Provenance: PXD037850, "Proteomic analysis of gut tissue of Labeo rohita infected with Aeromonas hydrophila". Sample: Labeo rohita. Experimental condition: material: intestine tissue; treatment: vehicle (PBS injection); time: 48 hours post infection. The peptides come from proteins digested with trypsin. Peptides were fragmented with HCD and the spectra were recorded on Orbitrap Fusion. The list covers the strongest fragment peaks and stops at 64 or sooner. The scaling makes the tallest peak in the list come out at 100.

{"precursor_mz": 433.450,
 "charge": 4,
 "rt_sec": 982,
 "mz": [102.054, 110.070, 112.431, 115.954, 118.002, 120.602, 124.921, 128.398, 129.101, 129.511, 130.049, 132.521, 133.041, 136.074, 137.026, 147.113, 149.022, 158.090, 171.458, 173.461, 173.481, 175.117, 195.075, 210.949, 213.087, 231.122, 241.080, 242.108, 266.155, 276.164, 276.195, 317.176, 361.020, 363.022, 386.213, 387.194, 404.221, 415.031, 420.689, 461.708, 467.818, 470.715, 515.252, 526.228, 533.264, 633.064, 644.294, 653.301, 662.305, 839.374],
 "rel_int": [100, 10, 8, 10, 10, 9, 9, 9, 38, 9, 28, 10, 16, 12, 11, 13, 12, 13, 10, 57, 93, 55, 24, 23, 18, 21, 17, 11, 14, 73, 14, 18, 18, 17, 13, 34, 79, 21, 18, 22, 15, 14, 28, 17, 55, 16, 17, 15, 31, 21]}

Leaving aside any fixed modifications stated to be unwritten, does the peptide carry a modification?
Yes, the peptide bears carbamidomethylation on C5.

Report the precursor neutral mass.
The value is 1729.771 Da, the product of (m/z − 1.00728) and 4.

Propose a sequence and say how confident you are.
KHNLC[Carbamidomethyl]GETEEEQTR
Match confidence: 99%
Competing matches: -

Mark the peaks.
imm. E (102.05), y3 (404.22), y2 (276.16), y1 (175.12), y4 (533.26), y3-NH3 (387.19), y5 (662.31), y4-H2O (515.25), b8-H2O++ (461.71), b7 (839.37), y5-H2O (644.29), b9-H2O++ (526.23), imm. C(cam) (133.04), b8++ (470.72), b2 (266.16), y3-H2O (386.21), y1-NH3 (158.09), imm. H (110.07)

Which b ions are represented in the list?
b2, b7 and b8.